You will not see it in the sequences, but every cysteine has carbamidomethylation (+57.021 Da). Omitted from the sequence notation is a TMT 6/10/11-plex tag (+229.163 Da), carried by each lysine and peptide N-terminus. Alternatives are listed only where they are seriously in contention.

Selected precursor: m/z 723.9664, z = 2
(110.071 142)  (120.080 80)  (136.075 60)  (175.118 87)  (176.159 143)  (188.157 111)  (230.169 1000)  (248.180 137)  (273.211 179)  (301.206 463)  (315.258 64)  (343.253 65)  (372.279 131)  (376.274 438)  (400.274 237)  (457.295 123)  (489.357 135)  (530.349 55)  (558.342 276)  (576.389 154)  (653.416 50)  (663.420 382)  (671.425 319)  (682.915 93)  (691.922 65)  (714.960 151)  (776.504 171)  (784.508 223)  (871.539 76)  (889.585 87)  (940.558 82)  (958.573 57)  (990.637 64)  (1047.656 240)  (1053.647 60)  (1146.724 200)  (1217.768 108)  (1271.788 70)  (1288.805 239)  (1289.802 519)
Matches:
#1 AVGTLISSLK (99%)
Formula: C60[13C]8H121N13[15N]2O18; Monoisotopic mass: 1445.9223 Da; Precursor error: -2.8 ppm; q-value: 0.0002; Taxon: Nematostella vectensis
Identified fragments: 230.169 [intact tag] | 273.211 [a1] | 301.206 [b1] | 372.279 [a2] | 376.274 [y1] | 400.274 [b2] | 457.295 [b3] | 489.357 [y2] | 530.349 [a4] | 558.342 [b4] | 576.389 [y3] | 653.416 [b5-H2O] | 663.420 [y4] | 671.425 [b5] | 714.960 [precursor-H2O^2] | 776.504 [y5] | 784.508 [b6] | 871.539 [b7] | 889.585 [y6] | 940.558 [b8-H2O] | 958.573 [b8] | 990.637 [y7] | 1047.656 [y8] | 1053.647 [b9-H2O] | 1146.724 [y9]

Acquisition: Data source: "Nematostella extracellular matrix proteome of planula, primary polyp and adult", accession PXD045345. The sample was prepared from Nematostella vectensis. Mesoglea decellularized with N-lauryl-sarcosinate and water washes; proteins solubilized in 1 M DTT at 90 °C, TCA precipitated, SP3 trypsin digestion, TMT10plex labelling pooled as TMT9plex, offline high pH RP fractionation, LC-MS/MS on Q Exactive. The sample: material: decellularized mesoglea (extracellular matrix). Digestion of the proteins employed trypsin. Acquisition was done on Q Exactive.